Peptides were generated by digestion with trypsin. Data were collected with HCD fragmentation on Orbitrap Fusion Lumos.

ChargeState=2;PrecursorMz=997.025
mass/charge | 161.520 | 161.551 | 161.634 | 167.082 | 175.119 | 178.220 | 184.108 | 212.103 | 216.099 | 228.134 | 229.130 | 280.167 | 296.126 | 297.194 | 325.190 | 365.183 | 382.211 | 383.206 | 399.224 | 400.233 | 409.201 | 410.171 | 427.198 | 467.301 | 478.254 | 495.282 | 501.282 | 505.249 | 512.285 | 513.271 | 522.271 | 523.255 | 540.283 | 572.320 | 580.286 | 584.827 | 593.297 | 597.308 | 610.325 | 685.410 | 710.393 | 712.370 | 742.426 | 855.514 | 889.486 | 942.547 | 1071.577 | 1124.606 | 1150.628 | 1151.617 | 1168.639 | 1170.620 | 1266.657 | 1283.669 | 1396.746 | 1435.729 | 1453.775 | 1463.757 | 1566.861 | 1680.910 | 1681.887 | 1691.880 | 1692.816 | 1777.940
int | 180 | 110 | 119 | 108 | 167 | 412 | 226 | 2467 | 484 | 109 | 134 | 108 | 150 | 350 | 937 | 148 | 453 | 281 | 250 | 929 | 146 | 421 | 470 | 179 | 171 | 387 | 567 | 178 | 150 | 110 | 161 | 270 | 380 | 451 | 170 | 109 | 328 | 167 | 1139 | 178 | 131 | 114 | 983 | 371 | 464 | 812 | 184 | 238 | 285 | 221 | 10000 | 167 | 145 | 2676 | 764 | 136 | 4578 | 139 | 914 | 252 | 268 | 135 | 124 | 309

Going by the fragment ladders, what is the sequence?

The precursor ion (m/z 997.025, charge 2+) has a neutral mass of 1992.035 Da.

y-ion series, C-terminus onward, starting at 19.018 (water plus a proton):
y1 175.119: +156.101 = R
y3 400.233: +225.114 = possibly P + Q (order not shown)
y4 501.282: +101.049 = T
y5 572.320: +71.038 = A
y6 685.410: +113.090 = L/I
y7 742.426: +57.016 = G
y8 855.514: +113.088 = L/I
y9 942.547: +87.033 = S
y10 1071.577: +129.030 = E
y11 1168.639: +97.062 = P
y12 1283.669: +115.030 = D
y13 1396.746: +113.077 = L/I
y14 1453.775: +57.029 = G
y15 1566.861: +113.086 = L/I
y16 1680.910: +114.049 = N
MH+ - last y ion: 312.13 = an unresolved gap

b ladder from the N-terminus, baseline proton = 1.007:
b2 216.099: +215.092 = possibly N + T, or Q + S (order not shown)
b4 427.198: +211.099 = possibly N + P (order not shown)
b5 540.283: +113.085 = L/I
b6 597.308: +57.025 = G
b7 710.393: +113.085 = L/I

Joining the ladders at b 216.099 and y 1680.910: 97.04 = P

What the steps support is <gap 215.092>PNLGLDPESLGLAT<gap 225.114>R; they leave the rest open. Each L may be isoleucine.

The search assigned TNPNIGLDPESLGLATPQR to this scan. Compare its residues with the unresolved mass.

TN weighs 215.091, for the gap of 215.092.
PQ weighs 225.111, for the gap of 225.114.
Its calculated mass is 1992.028 Da, and the precursor gives 1992.035.

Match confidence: 99%
Matched peaks:
y1: 175.119
internal-NP-CO: 184.108
internal-NP: 212.103
b2: 216.099
internal-NI: 228.134
b3-NH3: 296.126
internal-PNI: 325.190
internal-PNIG: 382.211
y3-NH3: 383.206
internal-IGLD: 399.224
y3: 400.233
b4-NH3: 410.171
b4: 427.198
y4: 501.282
a5: 512.285
b5-H2O: 522.271
b5-NH3: 523.255
b5: 540.283
y5: 572.320
b6-NH3: 580.286
y11^2: 584.827
b6: 597.308
internal-PNIGLD: 610.325
y6: 685.410
b7: 710.393
y7: 742.426
y8: 855.514
y17^2: 889.486
y9: 942.547
y10: 1071.577
y11-H2O: 1150.628
y11-NH3: 1151.617
y11: 1168.639
y12-NH3: 1266.657
y12: 1283.669
y13: 1396.746
y14: 1453.775
y15: 1566.861
y16: 1680.910
y17: 1777.940